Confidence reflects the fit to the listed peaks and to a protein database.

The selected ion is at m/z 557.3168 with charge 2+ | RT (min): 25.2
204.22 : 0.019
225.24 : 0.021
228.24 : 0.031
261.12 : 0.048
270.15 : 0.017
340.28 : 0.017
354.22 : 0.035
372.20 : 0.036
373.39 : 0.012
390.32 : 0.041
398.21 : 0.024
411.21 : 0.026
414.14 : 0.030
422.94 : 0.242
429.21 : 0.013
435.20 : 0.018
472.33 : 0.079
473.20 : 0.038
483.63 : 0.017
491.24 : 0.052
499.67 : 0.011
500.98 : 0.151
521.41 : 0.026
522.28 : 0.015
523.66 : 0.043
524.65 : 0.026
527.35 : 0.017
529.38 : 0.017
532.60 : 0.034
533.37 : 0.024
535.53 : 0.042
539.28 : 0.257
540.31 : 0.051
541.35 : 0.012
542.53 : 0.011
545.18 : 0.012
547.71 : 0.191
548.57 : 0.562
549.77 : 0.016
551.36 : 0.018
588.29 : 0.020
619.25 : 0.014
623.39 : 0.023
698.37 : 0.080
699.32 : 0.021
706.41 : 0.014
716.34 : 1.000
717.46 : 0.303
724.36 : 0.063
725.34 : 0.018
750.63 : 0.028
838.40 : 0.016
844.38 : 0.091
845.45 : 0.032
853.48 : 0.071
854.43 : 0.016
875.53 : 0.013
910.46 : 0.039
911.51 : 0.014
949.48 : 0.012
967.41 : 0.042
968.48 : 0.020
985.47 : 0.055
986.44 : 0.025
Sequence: LGVKPQTEGGK
Certainty: 0.99
Formula: C48H84N14O16
Theoretical neutral mass: 1112.6190 Da
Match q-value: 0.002
Source protein: Arabinogalactan oligomer / maltooligosaccharide transport system substrate-binding protein (SAMN02745229_03142, A0A1M6BE07)
Location: 336-346
Residues whose order the peaks leave open: P5-Q6
Identified fragments:
- y7, 716.34
- precursor-H2O^2+, 548.57
- y7 iso1, 717.46
- y8^2+, 422.94
- y10^2+, 500.98
- y8, 844.38
- y7-H2O, 698.37
- y9^2+, 472.33
- b8, 853.48
- b7, 724.36
- y5, 491.24
- y3, 261.12
- b10, 967.41
- b9, 910.46
- y4-H2O, 372.20
- y8 iso1, 845.45
- b4, 398.21
- b6, 623.39
- b10 iso1, 968.48
- b7 iso1, 725.34
- b8 iso1, 854.43
- b9 iso1, 911.51
- y4-H2O iso1, 373.39

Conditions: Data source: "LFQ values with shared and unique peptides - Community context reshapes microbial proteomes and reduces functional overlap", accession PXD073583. Recorded for this sample: medium: YCFA medium. Protein digestion was performed with trypsin. The technique used to fragment the peptides was CID. Fragment masses are of low resolution, good to about 0.5 m/z.